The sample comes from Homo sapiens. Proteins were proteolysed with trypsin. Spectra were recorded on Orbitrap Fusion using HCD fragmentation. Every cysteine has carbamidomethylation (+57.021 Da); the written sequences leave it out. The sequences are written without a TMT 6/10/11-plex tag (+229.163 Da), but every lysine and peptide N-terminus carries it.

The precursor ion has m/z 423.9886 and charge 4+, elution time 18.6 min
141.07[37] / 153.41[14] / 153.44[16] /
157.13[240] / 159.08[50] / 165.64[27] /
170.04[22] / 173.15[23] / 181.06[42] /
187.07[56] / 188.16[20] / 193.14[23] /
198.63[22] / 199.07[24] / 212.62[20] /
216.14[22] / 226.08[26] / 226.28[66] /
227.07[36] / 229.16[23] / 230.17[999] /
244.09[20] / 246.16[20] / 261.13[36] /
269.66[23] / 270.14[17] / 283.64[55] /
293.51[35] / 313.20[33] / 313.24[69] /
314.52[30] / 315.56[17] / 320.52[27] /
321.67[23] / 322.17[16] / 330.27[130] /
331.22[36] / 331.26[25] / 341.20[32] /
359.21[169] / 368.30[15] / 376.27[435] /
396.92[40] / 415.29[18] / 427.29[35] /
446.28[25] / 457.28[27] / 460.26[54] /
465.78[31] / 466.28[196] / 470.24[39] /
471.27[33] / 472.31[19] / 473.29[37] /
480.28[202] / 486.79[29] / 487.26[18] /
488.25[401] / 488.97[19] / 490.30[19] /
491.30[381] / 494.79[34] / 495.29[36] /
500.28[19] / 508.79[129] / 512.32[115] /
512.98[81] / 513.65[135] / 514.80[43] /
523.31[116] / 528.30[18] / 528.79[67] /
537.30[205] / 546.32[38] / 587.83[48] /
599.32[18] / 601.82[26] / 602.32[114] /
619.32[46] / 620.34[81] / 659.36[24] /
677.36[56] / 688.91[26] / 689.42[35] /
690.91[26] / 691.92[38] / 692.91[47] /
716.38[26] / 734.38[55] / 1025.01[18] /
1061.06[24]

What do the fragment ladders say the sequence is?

The neutral mass calculated from the precursor m/z 423.9886 and charge 4+ is 1691.925 Da.

y-ion ladder, read starting at the C-terminus, from H2O plus a proton (19.018):
y1 376.27: +357.25 = K(+229.16)
y2 491.30: +115.03 = D
y3 620.34: +129.04 = E
y4 677.36: +57.02 = G
y5 734.38: +57.02 = G
Last y ion to MH+: 958.55 = a gap (residues unknown)

b series, reading in from the N-terminus, initial value a proton (1.007):
b1 359.21: +358.20 = E with the terminal +229.16
b2 488.25: +129.04 = E

The complement of y 734.38 lies 471.31 from b 488.25: perhaps K(+229.16) + N (order unknown)

The steps fix EE(471.31 Da)GGEDK, where a mass stands for residues that they leave open.

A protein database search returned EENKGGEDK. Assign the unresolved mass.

471.31 = NK[TMT6plex] (calculated 471.301)
The whole peptide comes to 1691.930 Da, against 1691.925 measured.

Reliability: 99%
Fragment assignments:
| m/z | ion |
|---|---|
| 230.17 | whole tag |
| 376.27 | y1 |
| 488.25 | b2 |
| 491.30 | y2 |
| 537.30 | b6++ |
| 480.28 | b4++ |
| 359.21 | b1 |
| 508.79 | b5++ |
| 620.34 | y3 |
| 528.79 | b6-NH3++ |
| 677.36 | y4 |
| 734.38 | y5 |
| 460.26 | a2 |
| 470.24 | b2-H2O |
| 546.32 | y6++ |
| 473.29 | y2-H2O |
| 331.22 | a1 |
| 471.27 | b4-H2O++ |
| 716.38 | y5-H2O |
| 601.82 | b7++ |
| 226.08 | internal GGE-H2O |
| 659.36 | y4-H2O |
| 246.16 | y2++ |
| 244.09 | internal GGE |
| 500.28 | b5-NH3++ |
| 472.31 | internal KGG |
| 528.30 | b6-H2O++ |